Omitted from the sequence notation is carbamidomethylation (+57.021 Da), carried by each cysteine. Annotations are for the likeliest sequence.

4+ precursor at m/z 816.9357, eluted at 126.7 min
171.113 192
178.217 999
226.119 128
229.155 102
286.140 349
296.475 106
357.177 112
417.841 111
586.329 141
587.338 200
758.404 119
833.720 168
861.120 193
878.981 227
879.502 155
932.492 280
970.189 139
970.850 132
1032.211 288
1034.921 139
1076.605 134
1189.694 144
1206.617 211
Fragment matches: 171.11 b2, 226.12 PQ internal, 286.14 b3, 357.18 b4, 586.33 y16^3, 861.12 y24^3, 932.49 y26^3, 970.19 y27^3, 1032.21 y29^3, 1076.61 y9, 1189.69 y10
Matches:
#1 VADALTLAVGHVDDMPQALSALSDLHAHKLR 0.90
Theoretical neutral mass: 3263.7085 Da
Precursor error: +1.6 ppm
Share of listed intensity explained: 44%
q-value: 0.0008
Precursor neutral mass: 3263.714 Da
Order not fixed by the main ion series: V1-A2, T6-L7, A8-M15, P16-A21, S23-R31

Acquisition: Sample organism: Macaca mulatta. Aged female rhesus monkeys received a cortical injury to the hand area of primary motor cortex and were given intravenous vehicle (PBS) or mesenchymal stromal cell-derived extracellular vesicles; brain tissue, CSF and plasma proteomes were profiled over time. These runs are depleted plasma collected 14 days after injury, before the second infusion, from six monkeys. Peptides were generated by digestion with trypsin. Peptides were fragmented with HCD and the spectra were recorded on Orbitrap Fusion Lumos.